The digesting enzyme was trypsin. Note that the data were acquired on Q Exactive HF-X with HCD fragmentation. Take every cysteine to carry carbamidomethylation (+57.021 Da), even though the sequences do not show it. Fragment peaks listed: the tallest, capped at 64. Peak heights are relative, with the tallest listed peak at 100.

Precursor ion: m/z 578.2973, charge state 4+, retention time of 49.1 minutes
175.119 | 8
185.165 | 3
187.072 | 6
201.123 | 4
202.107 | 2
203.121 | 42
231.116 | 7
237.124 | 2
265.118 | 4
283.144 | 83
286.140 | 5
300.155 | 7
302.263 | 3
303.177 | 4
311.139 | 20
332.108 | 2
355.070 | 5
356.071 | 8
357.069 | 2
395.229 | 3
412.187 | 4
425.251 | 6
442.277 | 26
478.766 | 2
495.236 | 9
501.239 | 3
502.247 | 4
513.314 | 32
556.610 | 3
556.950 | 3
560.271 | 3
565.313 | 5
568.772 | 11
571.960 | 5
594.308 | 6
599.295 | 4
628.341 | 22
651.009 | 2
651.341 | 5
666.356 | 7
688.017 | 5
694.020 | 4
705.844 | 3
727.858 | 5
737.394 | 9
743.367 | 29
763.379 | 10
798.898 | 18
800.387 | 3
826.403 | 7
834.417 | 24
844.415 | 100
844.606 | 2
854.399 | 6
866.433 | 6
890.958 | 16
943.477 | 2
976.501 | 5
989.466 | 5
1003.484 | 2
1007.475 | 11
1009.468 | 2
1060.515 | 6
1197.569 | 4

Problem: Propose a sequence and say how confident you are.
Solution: MVEGILAAAKEHGHEATGGYIR, 0.99

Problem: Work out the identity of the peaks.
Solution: y1 (175.119); y5 (565.313); y6 (666.356); y7 (737.394); y8 (866.433); y9 (1003.484); y9++ (502.247); y10 (1060.515); y11 (1197.569); y11++ (599.295); y13++ (727.858); y14++ (763.379); y15++ (798.898); y16++ (834.417); y16+++ (556.610); y17++ (890.958); y17+++ (594.308); y19+++ (651.009); y20+++ (694.020); b2 (231.116); a2 (203.121); internal VEG (286.140); internal EGI (300.155); y19+++ isotope (651.341)
Probable second peptide in the scan: FYTDDAPGLR (2+, m/z 577.78): b2 (311.139); b3 (412.187); y4 (442.277); y5 (513.314); y6 (628.341); y7 (743.367); y8 (844.415); y9 (1007.475)